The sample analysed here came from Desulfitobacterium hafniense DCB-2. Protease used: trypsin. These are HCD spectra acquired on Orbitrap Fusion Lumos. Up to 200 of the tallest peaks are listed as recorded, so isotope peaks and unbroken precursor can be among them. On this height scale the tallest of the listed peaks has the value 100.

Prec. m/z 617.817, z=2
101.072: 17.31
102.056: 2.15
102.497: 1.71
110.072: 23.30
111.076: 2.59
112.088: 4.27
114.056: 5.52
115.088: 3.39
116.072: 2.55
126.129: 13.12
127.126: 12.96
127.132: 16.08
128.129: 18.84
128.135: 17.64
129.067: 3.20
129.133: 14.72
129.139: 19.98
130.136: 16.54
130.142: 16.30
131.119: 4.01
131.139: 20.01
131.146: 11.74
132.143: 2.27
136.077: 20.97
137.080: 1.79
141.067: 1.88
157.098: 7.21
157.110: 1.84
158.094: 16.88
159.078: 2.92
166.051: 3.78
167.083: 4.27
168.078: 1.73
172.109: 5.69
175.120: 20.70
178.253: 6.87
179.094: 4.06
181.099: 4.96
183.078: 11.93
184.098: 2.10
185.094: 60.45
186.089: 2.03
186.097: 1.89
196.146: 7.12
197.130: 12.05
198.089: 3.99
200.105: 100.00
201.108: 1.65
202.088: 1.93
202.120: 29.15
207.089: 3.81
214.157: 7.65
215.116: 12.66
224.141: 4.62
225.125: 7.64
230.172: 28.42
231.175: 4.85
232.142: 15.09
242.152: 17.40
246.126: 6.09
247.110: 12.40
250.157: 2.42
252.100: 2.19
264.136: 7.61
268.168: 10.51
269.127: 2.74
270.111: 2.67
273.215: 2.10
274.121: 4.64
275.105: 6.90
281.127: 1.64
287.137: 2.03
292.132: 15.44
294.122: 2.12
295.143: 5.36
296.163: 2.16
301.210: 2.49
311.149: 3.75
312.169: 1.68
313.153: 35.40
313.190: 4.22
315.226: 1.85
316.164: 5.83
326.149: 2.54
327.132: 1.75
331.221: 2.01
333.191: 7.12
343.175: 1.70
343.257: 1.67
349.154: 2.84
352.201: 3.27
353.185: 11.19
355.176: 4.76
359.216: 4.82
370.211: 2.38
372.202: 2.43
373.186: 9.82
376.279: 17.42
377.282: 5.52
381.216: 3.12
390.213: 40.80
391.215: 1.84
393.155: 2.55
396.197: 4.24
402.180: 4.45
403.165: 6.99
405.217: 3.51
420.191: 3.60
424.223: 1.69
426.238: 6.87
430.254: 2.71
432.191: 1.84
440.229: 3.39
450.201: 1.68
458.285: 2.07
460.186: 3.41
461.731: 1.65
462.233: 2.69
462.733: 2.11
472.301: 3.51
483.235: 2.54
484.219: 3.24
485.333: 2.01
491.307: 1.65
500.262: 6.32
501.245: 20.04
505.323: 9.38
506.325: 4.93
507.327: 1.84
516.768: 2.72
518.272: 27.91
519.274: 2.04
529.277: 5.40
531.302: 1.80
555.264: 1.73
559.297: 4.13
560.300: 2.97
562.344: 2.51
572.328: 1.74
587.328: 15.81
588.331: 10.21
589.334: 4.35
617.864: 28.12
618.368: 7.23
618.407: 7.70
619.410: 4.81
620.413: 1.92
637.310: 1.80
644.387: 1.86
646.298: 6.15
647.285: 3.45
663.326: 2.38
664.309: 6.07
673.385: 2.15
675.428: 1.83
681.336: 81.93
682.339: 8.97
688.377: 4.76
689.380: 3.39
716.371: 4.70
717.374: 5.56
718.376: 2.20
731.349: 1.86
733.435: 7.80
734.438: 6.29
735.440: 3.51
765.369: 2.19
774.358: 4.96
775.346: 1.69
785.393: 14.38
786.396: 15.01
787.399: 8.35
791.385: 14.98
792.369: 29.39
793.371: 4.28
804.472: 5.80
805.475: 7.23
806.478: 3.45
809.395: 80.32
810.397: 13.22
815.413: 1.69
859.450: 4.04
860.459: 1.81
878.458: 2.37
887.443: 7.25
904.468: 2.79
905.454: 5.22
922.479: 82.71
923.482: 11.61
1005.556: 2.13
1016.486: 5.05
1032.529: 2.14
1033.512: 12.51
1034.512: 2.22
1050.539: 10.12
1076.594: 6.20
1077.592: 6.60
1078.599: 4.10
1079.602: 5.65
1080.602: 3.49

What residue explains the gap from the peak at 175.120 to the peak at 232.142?
Gap: 57.022 | Match: glycine (G) | Residue mass: 57.021

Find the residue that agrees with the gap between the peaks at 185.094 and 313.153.
Measured gap 128.059 versus residue mass 128.059: a match to glutamine (Q).

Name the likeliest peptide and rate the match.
{"(+42.01)-AAQLQYQGTGR": 0.99}

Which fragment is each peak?
y1 175.120 | y2 232.142 | y3 333.191 | y4 390.213 | y5 518.272 | y6 681.336 | y7 809.395 | y8 922.479 | y9 1050.539 | b1 114.056 | b2 185.094 | b3 313.153 | b4 426.238 | y1-18 157.110 | y1-17 158.094 | y2-17 215.116 | y3-17 316.164 | y4-18 372.202 | y4-17 373.186 | y5-18 500.262 | y5-17 501.245 | y6-18 663.326 | y6-17 664.309 | y7-18 791.385 | y7-17 792.369 | y7-18^2 396.197 | y8-18 904.468 | y8-17 905.454 | y9-18 1032.529 | y9-17 1033.512 | y9-18^2 516.768 | b2-18 167.083 | b3-18 295.143 | a2 157.098 | int GT-18 141.067 | int GT 159.078 | int AQ-28 172.109 | int QG 186.089 | int AQ 200.105 | int QL-28 214.157 | int QL 242.152 | int QY-28 264.136 | int QGT-18 269.127 | int QGT 287.137 | int QY 292.132 | int AQL 313.190 | int YQG 349.154 | int QLQ 370.211 | int LQY 405.217 | int QYQ 420.191 | int YQGT 450.201 | Q immonium 101.072 | R-17 immonium 112.088 | Y immonium 136.077 | reporter ion 126.129 | reporter ion 127.126 | reporter ion 127.132 | reporter ion 128.129 | reporter ion 128.135 | reporter ion 129.133 | reporter ion 129.139 | reporter ion 130.136 | reporter ion 130.142 | reporter ion 131.139 | reporter ion 131.146 | reporter ion isotope 132.143 | Y immonium isotope 137.080 | b2 isotope 186.097 | int AQ isotope 201.108 | y4 isotope 391.215 | y5 isotope 519.274 | y6 isotope 682.339 | y7-17 isotope 793.371 | y7 isotope 810.397 | y8 isotope 923.482 | y9-17 isotope 1034.512

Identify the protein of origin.
Small ribosomal subunit protein uS9 (rpsI, B8FW05), residues 2 to 12.

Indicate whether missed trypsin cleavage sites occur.
No missed cleavages.

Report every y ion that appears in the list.
y1, y2, y3, y4, y5, y6, y7, y8 and y9.

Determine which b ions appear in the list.
b1, b2, b3 and b4.